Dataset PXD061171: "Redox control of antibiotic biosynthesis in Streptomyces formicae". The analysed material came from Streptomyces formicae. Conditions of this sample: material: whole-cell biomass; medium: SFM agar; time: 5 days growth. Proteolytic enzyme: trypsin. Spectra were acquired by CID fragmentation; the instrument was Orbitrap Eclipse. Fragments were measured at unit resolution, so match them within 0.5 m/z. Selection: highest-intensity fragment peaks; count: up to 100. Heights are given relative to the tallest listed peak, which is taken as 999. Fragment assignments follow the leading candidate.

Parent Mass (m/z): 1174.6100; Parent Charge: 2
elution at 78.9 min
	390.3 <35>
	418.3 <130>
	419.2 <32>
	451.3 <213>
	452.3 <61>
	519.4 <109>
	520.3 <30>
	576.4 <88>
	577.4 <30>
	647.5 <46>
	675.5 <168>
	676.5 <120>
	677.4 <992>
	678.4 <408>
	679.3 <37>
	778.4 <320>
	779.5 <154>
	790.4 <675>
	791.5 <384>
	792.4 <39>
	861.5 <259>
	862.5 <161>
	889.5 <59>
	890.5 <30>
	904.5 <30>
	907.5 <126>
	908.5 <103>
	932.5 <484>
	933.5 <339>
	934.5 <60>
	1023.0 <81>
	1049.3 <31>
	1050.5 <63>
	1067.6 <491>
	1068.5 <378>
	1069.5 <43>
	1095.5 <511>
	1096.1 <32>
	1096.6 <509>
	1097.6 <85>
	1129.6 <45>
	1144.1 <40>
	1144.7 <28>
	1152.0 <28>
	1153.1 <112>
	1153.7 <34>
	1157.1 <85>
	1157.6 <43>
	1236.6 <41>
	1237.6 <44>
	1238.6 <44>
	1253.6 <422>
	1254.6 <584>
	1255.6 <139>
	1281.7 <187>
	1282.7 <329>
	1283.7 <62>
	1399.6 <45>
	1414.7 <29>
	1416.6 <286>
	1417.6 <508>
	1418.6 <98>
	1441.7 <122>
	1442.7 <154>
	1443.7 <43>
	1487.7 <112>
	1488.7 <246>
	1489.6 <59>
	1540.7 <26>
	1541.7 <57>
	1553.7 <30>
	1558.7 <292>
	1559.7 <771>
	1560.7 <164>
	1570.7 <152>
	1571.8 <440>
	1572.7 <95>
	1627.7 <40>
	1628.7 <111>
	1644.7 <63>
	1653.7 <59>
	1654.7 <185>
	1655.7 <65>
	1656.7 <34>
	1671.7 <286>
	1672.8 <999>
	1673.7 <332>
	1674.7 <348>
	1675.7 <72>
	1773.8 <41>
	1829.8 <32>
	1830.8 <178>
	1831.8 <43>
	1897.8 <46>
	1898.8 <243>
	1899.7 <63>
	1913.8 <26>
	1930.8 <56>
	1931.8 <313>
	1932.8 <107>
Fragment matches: {"677.4": "y3", "790.4": "b5", "1095.5": "b8", "1067.6": "y6", "932.5": "b7", "1253.6": "y7", "678.4": "y3 iso1", "791.5": "b5 iso1", "1068.5": "y6 iso1", "1674.7": "y11 iso1", "933.5": "b7 iso1", "1673.7": "y11", "778.4": "y4", "1558.7": "y10", "1416.6": "y8", "1671.7": "b12", "861.5": "b6", "451.3": "y1", "1281.7": "b9", "675.5": "b4", "862.5": "b6 iso1", "779.5": "y4 iso1", "1570.7": "b11", "418.3": "b1", "907.5": "y5", "1441.7": "b10", "1487.7": "y9", "519.4": "b2", "576.4": "b3", "1050.5": "y6-NH3", "452.3": "y1 iso1", "1653.7": "b12-H2O", "889.5": "y5-H2O", "1541.7": "y10-NH3", "1930.8": "y14", "1897.8": "b14", "647.5": "a4", "1399.6": "y8-NH3", "1236.6": "y7-NH3", "390.3": "a1", "419.2": "b1 iso1", "1829.8": "y13", "1553.7": "b11-NH3", "577.4": "b3 iso1", "520.3": "b2 iso1", "904.5": "a7", "1913.8": "y14-NH3", "1540.7": "y10-H2O"}
Peptide matches:
  [TMTpro]-LTGVDAAYWC[Carbamidomethyl]ETPEK[TMTpro] (prob. 99%)
PTMs: a TMTpro tag on the N-terminus, carbamidomethylation on C10 and a TMTpro tag on K15 | Chemical formula: C93[13C]14H164N20[15N]4O32S | Calculated mass: 2347.2015 Da | Bonds covered: 13 of 14 | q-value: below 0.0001 | Taxon: Streptomyces formicae | Observed mass: 2347.205 Da | Order not shown by the fragments: P13-E14